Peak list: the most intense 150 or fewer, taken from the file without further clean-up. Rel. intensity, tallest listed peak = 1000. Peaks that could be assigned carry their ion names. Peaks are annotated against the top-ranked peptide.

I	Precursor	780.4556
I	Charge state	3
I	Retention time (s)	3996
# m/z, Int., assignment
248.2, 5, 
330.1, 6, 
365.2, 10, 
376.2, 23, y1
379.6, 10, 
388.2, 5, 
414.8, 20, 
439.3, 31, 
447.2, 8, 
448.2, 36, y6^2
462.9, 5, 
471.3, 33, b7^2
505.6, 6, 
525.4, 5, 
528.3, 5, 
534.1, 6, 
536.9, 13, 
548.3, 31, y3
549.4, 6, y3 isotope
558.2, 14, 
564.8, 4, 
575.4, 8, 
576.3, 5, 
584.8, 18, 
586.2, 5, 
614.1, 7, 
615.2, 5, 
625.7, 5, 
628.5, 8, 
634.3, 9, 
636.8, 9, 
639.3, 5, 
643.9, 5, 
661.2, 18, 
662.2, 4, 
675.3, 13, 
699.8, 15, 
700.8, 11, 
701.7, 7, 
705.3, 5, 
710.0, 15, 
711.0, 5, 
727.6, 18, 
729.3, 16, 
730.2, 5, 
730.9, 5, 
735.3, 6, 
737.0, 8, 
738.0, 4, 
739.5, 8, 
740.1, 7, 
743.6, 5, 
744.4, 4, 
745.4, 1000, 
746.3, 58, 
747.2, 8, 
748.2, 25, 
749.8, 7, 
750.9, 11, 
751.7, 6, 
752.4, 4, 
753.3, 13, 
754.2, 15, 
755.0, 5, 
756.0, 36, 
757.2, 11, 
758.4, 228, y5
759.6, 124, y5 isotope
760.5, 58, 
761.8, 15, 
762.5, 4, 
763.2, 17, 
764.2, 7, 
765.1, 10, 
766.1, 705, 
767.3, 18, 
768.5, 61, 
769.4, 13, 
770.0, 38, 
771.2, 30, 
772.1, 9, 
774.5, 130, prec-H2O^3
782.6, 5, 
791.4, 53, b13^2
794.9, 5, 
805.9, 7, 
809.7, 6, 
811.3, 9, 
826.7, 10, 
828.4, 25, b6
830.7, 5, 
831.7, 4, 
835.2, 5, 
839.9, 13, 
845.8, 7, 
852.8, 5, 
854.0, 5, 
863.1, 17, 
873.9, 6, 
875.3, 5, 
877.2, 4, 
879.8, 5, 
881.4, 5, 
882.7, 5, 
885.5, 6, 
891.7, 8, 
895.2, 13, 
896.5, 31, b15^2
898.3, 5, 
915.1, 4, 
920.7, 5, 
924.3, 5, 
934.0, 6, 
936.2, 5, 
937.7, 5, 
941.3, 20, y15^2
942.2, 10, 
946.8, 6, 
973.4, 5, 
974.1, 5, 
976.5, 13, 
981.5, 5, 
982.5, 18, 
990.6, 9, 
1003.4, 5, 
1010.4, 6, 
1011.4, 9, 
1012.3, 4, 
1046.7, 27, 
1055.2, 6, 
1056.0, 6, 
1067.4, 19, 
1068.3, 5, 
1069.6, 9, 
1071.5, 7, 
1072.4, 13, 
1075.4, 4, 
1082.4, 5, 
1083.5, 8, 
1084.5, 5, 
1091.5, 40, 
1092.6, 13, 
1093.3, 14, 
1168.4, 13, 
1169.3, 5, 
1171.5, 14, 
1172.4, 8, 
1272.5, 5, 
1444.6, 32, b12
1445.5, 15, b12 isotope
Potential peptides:
#1 [+229.1629]-TAGIR[+0.9840]VIMVTGDHPITAK[+229.1629]: 80%
Neutral mass: 2338.345 Da

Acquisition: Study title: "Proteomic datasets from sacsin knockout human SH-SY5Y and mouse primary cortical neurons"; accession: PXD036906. Sample: Mus musculus. The digesting enzyme was trypsin. Fragmentation: CID. Fragment tolerance: 0.5 m/z.